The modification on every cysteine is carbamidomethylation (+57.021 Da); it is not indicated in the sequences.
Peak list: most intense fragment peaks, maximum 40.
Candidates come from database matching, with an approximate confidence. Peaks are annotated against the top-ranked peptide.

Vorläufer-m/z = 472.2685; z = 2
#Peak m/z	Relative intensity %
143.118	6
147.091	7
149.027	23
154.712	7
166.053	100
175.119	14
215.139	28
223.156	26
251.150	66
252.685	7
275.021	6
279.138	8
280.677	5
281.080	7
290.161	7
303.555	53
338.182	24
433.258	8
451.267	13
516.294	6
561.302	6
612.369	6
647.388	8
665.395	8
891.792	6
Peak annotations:
ion	m/z
y1 +M[Oxidation]	166.053
y2 +I	279.138
b2 +HL	251.150
b3 +S	338.182
b4 +L	451.267
b6 +LT	665.395
y2-CH4SO	215.139
b4-H2O	433.258
b6-H2O	647.388
a2	223.156
Top hit: HLSLLTIM[Oxidation] (confidence 0.99)
Calculated mass: 942.5208 Da
Precursor error: +1.7 ppm
Explained intensity: 64%
Cleavages seen: 5 of 7
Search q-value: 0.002
Protein match: Vitamin D-binding protein (GC, F6T0P6)
Cleavage: one end was not made by the enzyme
Stretches of unproven order: H1-L2, L5-T6

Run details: Sample from Equus caballus. Experimental condition: material: dentin. The peptides result from digestion with trypsin. The spectra were recorded on Q Exactive HF.